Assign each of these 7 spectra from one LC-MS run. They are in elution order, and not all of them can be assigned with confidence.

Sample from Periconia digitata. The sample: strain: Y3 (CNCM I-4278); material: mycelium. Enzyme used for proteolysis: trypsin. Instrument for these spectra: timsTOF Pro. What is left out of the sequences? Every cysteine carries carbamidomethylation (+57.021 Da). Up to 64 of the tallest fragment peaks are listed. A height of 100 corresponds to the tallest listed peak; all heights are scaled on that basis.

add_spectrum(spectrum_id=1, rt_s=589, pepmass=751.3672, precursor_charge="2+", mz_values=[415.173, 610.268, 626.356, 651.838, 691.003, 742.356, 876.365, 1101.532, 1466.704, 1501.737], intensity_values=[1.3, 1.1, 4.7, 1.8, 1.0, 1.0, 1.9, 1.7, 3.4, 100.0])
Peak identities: y5 at 626.356, b11 at 1101.532
Possible peptides:
1) AETGTSETVPKPER [0.60]

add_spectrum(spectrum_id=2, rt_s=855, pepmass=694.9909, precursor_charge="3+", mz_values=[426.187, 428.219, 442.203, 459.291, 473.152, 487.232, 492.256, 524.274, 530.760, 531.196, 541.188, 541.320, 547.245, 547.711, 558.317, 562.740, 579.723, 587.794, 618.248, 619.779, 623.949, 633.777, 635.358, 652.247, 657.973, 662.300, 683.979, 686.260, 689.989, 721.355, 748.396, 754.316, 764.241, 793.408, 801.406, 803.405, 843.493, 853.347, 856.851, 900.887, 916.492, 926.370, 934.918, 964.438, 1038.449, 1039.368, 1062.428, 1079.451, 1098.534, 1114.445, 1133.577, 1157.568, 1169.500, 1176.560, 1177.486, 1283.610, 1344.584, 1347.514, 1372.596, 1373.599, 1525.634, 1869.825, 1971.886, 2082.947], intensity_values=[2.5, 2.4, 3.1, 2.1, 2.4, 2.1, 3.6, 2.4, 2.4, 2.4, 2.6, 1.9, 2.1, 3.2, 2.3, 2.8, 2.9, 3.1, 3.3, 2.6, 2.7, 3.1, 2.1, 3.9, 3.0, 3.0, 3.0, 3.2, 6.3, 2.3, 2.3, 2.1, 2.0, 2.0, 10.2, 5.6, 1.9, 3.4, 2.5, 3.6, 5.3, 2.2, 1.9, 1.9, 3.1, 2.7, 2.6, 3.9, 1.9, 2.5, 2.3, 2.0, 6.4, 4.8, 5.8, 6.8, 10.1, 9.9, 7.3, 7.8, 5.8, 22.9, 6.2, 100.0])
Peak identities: y5 at 558.317, y7 +NE at 801.406, y10++ +EML at 587.794, y17++ at 934.918, b10 at 1038.449, b11 +M at 1169.500, b14 +LNE at 1525.634, y10-NH3 at 1157.568, b14-H2O++ at 754.316
Possible peptides:
1) ITADHGNAEEMLNEEGKPK [0.65]

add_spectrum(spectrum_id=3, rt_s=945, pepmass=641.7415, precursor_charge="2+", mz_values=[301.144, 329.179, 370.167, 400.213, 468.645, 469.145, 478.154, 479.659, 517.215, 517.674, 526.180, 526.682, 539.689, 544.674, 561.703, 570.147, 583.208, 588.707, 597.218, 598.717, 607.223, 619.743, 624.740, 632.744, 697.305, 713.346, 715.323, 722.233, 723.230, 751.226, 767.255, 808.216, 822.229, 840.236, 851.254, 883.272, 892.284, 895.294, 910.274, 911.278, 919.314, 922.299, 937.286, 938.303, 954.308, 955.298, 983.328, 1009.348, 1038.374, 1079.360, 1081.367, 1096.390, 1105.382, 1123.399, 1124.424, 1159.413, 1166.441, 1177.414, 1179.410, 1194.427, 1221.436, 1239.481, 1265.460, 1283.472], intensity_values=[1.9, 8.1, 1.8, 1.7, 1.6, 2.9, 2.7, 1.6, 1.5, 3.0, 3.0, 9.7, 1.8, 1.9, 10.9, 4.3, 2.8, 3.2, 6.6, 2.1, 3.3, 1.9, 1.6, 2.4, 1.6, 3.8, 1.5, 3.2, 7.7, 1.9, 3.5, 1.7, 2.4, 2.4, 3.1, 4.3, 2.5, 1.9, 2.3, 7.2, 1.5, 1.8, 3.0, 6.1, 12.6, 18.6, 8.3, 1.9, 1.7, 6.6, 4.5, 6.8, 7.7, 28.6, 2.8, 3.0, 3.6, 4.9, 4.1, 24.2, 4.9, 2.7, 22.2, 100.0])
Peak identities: y4 at 329.179, y5 +A at 400.213, y8 +PTD at 713.346, y9 +E[Cation:Fe] at 895.294, b5 at 570.147, b8 +PTD at 883.272, b9 +A at 954.308, b4-H2O at 370.167, b9-NH3 at 937.286, b11-NH3 at 1105.382, precursor-H2O++ at 632.744
Possible peptides:
1) NSVSEPTDAPAAA + an iron(III) ion in place of three protons (+52.911 Da) (site open) [0.40]

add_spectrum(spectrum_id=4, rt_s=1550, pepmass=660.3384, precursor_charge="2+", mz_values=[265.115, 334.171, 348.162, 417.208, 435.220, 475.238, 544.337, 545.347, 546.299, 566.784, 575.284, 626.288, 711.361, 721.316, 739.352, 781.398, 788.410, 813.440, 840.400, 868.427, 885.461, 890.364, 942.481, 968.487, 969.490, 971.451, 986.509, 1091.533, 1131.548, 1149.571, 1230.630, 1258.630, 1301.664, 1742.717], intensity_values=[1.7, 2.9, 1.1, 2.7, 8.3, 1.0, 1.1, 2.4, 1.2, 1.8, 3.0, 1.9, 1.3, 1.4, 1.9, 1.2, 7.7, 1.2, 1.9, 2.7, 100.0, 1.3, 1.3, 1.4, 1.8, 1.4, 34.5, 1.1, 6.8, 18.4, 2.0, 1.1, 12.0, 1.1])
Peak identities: y5 at 544.337, y7 +ED at 788.410, y8 +P at 885.461, y9 +T at 986.509, y10 +Y at 1149.571, y10++ at 575.284, b3 +AVY at 334.171, b4 +T at 435.220, y8-NH3 at 868.427, y9-H2O at 968.487, y9-NH3 at 969.490, y10-H2O at 1131.548, y11-H2O at 1230.630, b4-H2O at 417.208, int YT at 265.115
Possible peptides:
1) AVYTPEDGINLK [0.90]
Monoisotopic mass: 1318.6769 Da
Intensity explained: 84%
Bonds covered: 5 of 11

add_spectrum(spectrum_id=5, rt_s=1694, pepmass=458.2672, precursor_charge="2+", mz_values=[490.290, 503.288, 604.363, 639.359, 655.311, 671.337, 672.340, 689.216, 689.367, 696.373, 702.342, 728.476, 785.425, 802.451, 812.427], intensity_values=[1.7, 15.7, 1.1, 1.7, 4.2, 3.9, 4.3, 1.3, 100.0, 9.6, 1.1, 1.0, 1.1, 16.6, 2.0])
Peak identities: y4 at 503.288, y5 +W at 689.367, y6 +I at 802.451, y5-NH3 at 672.340, y6-NH3 at 785.425
Possible peptides:
1) IIWNLTR [0.95]
Monoisotopic mass: 914.5338 Da
Intensity explained: 83%
Bonds covered: 3 of 6

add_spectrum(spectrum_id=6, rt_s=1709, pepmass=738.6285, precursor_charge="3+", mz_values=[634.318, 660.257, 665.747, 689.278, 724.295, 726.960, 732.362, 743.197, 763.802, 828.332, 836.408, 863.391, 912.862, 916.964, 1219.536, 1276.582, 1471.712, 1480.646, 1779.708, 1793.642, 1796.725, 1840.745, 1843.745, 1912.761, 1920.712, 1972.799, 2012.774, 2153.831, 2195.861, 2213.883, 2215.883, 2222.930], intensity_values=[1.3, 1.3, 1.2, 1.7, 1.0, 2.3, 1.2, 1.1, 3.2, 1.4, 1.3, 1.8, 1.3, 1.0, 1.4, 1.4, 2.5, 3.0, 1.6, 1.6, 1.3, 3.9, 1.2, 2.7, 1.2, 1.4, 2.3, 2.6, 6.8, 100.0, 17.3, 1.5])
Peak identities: y5 at 634.318, y7 +TT at 836.408, y11 at 1219.536, y12 +G at 1276.582, y16 at 1840.745, b19 at 1920.712, precursor at 2213.883
Possible peptides:
1) GGSTAWEPVGPGDNTTPDQFK + an iron(III) ion in place of three protons (+52.911 Da) (site open) [0.40]

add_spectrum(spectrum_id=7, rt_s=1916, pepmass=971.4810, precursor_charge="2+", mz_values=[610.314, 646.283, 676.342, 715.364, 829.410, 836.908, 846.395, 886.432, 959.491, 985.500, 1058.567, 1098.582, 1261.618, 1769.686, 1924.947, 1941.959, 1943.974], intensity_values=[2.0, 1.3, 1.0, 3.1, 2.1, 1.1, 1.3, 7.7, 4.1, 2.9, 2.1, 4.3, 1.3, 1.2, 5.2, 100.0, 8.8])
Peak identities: y5 at 676.342, y10 at 1261.618, b6 at 610.314, precursor at 1941.959
Possible peptides:
1) PLQDGVASEQQIEQIMR [0.60]